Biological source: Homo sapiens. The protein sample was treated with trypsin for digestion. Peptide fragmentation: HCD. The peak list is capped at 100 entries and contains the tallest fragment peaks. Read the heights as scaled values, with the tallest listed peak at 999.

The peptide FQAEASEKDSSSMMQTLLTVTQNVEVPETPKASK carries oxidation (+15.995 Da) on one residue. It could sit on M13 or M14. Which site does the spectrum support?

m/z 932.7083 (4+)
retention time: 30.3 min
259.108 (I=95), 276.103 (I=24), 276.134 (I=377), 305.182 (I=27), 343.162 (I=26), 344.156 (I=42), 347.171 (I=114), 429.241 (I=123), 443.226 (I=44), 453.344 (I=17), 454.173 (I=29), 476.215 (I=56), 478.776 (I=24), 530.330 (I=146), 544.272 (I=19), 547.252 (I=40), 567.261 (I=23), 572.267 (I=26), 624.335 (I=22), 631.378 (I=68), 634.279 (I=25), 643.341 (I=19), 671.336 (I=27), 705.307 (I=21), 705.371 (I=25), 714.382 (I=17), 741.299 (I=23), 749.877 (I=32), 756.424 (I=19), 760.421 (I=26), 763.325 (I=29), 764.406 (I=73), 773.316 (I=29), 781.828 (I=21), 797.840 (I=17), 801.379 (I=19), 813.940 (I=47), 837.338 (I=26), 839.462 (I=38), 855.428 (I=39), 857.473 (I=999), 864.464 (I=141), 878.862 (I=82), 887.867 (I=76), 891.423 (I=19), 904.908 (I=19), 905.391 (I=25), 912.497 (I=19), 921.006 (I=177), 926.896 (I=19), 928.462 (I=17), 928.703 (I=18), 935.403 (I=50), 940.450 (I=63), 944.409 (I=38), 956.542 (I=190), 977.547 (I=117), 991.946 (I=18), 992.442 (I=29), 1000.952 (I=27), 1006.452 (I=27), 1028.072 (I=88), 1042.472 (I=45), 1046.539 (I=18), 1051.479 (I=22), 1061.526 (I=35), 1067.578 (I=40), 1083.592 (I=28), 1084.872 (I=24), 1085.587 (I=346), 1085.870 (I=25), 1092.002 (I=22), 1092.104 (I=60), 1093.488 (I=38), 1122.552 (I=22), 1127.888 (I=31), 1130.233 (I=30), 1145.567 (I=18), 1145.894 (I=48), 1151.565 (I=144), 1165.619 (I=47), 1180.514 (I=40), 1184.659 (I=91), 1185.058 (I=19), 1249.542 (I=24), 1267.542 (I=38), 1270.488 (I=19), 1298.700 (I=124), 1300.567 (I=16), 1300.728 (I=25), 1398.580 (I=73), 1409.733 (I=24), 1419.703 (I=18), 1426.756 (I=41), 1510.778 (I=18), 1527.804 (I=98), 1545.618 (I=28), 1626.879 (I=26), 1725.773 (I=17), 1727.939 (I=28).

The modification is on M14: FQAEASEKDSSSMM(+15.99)QTLLTVTQNVEVPETPKASK. The fragment evidence, y21++ at 1165.619 and b13+ at 1398.580, agrees with M14 but not with M13.

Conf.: 0.98
Matched peaks: y8+ (857.473) | b2+ (276.134) | y10+ (1085.587) | y9+ (956.542) | y17++ (921.006) | y5+ (530.330) | y32+++ (1151.565) | y16++ (864.464) | y12+ (1298.700) | y8++ (429.241) | y18++ (977.547) | b3+ (347.171) | y14+ (1527.804) | b2-NH3+ (259.108) | y11+ (1184.659) | y19++ (1028.072) | b16-H2O++ (878.862) | b16++ (887.867) | b13+ (1398.580) | y14++ (764.406) | y6+ (631.378) | y20++ (1092.104) | b4+ (476.215) | b17-H2O++ (935.403) | y21++ (1165.619) | y15++ (813.940) | b19-H2O++ (1042.472) | internal VTQN (443.226) | internal TQN (344.156) | y13+ (1426.756) | b5+ (547.252) | b11+ (1180.514) | y10-H2O+ (1067.578) | b10+ (1093.488) | y8-H2O+ (839.462) | b17++ (944.409) | b12+ (1267.542) | y31+++ (1127.888) | b14++ (773.316) | b18-NH3++ (992.442) | b7+ (763.325) | b14+ (1545.618) | y20-NH3++ (1083.592) | b9+ (1006.452) | y3+ (305.182) | b18++ (1000.952) | y7+ (760.421) | y15+ (1626.879) | internal NVE (343.162) | b15++ (837.338) | b6+ (634.279) | y13-NH3++ (705.371) | y30+++ (1084.872) | b12-H2O+ (1249.542) | y13-NH3+ (1409.733) | internal M(+15.99)Q (276.103) | y9++ (478.776) | b20-H2O++ (1092.002) | b19++ (1051.479) | internal PETPKA (624.335) | b8+ (891.423) | y17-NH3++ (912.497) | b18-H2O++ (991.946) | y14-NH3+ (1510.778)